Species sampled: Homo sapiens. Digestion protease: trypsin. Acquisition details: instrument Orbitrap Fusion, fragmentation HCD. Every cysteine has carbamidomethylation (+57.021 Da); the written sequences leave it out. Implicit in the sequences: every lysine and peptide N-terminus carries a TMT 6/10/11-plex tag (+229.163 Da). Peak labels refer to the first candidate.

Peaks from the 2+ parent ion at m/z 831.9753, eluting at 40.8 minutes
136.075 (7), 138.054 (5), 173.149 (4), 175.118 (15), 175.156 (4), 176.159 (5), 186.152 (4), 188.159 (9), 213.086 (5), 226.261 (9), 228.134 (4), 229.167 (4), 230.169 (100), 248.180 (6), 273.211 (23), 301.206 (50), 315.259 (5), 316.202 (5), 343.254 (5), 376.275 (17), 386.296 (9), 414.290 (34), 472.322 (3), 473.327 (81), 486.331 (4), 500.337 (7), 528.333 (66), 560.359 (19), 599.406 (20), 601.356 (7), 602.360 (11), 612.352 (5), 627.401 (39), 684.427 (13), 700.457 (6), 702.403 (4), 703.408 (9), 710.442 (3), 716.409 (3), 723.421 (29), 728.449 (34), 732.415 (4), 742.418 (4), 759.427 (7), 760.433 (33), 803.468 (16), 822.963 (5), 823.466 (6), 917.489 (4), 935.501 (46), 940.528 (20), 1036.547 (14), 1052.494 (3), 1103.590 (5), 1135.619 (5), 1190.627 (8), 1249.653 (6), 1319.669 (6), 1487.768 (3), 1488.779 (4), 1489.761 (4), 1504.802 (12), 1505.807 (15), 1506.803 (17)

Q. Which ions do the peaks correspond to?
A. 376.275 is y1, 473.327 is y2, 560.359 is y3, 723.421 is y4, 935.501 is y6, 1036.547 is y7, 1135.619 is y8, 1249.653 is y9, 301.206 is b1, 414.290 is b2, 528.333 is b3, 627.401 is b4, 728.449 is b5, 940.528 is b7, 1103.590 is b8, 1190.627 is b9, 917.489 is y6-H2O, 710.442 is b5-H2O, 273.211 is a1, 386.296 is a2, 500.337 is a3, 599.406 is a4, 700.457 is a5, 822.963 is precursor-H2O++, 823.466 is precursor-NH3++, 213.086 is int. PD, 228.134 is int. LN, 136.075 is Y immonium, 230.169 is tag ion

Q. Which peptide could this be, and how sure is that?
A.
1. ALNVTPDYSPK (prob. 99%)